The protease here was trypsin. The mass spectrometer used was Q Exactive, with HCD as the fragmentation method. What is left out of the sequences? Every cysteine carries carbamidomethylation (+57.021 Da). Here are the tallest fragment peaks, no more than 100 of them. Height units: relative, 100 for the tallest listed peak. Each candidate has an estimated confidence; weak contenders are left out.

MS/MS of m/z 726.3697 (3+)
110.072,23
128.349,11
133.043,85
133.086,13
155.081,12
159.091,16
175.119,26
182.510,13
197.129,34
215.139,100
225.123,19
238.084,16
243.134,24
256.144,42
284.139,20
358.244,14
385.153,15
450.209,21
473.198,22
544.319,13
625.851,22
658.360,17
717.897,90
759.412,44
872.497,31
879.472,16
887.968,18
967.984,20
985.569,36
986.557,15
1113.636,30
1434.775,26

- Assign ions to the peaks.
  {"immonium H": 110.072, "immonium C(cam)": 133.043, "internal-GP": 155.081, "immonium W": 159.091, "y1": 175.119, "a2": 215.139, "b2-H2O": 225.123, "b2": 243.134, "internal-PW-CO": 256.144, "internal-PW": 284.139, "b3-H2O": 385.153, "internal-PSHQ": 450.209, "y4": 544.319, "y10++": 625.851, "y5": 658.360, "y12++": 717.897, "y6": 759.412, "y7": 872.497, "y15-NH3++": 879.472, "y15++": 887.968, "y16++": 967.984, "y8": 985.569, "y9": 1113.636, "y12": 1434.775}

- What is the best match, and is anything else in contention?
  {"ELCGPWPSHQLLTNQLQR": "secure"}

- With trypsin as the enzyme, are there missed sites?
  No missed cleavages.

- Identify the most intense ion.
  m/z 215.139 is assigned as a2, that is, the first 2 residues (EL), charge 1+, minus CO.